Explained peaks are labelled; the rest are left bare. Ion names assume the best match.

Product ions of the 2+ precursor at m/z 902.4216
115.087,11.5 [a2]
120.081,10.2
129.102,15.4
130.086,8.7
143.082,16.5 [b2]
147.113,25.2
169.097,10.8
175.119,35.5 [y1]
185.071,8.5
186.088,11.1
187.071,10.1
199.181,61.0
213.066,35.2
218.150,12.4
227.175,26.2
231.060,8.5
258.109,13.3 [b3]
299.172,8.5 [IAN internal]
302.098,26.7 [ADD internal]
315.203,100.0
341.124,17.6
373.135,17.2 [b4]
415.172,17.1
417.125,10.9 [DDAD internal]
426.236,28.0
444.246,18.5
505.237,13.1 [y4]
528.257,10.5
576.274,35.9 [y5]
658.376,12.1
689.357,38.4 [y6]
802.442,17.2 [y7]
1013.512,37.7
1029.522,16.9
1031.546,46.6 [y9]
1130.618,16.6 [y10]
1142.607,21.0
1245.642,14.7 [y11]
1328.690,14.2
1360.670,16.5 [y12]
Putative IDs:
#1 AADDADDVQTIIANTDR [99%]
Chemical formula: C72H118N22O32
Monoisotopic mass: 1802.8282 Da
Precursor error: +0.2 ppm
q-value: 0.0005
Stretches of unproven order: Q9-T10, N14-D16

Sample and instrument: Species in the dataset: Spodoptera frugiperda and Trichoplusia ni. Recorded for this sample: strain: Sf21; material: cells; extract: tryptic peptides, high pH reversed-phase prefractionated; method: MaxQuant Andromeda peak list, HCD FTMS. The peptides come from proteins digested with trypsin. Where isotope peaks gave a fragment's charge, it was converted to its singly charged m/z.